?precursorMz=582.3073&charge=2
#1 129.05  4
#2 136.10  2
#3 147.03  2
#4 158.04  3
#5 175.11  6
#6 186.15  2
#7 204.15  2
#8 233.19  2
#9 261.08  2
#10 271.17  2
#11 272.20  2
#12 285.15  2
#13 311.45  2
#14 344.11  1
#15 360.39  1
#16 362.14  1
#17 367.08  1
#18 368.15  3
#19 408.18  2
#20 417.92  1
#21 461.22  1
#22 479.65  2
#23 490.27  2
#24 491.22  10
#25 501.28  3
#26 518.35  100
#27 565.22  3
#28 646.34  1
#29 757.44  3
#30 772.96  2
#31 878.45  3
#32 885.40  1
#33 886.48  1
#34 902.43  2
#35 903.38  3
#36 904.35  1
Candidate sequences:
1. YPEKQQDKK | moderate, 75%
Measured neutral mass: 1162.600 Da
Peak labels:
147.03 → y1
518.35 → y4
903.38 → y7
261.08 → b2
129.05 → y1-H2O
904.35 → y7 isotope

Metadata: Digestion enzyme: trypsin. Run on Orbitrap Fusion, fragmented with HCD. Low-resolution MS/MS; allow 0.5 m/z on fragment masses.